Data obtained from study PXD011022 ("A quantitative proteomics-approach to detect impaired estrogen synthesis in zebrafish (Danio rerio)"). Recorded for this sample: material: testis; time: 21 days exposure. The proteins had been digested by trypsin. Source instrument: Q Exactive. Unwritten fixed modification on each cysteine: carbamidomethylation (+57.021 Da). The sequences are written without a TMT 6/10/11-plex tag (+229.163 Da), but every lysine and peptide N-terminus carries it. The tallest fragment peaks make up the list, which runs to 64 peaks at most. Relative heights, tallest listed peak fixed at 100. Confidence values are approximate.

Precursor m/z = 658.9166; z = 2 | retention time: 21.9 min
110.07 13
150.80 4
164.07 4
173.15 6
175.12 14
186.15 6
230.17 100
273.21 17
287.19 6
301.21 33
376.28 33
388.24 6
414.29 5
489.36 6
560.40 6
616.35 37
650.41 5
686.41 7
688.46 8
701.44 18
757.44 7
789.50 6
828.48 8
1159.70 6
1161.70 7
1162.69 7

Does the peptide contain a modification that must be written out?
No, none to report.

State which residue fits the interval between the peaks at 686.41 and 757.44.
They sit 71.03 apart, and that matches alanine (A) (residue mass 71.04).

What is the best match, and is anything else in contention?
ALNTGAALK
Match probability: 99%
Next best: -

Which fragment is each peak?
tag ion (230.17), a(1) (273.21), b(1) (301.21), y(1) (376.28), b(2) (414.29), y(2) (489.36), y(3) (560.40), precursor-17^2 (650.41), b(5) (686.41), y(5) (688.46), b(6) (757.44), y(6) (789.50), b(7) (828.48)

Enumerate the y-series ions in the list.
y1, y2, y3, y5 and y6.

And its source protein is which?
Uncharacterized protein col6a3 isoform X1 (col6a3, A0AC58GGD6), residues 516 to 524.

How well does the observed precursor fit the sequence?
The deviation from the calculated m/z of 658.9187 is -3.3 ppm.

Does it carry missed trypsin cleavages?
No missed cleavages.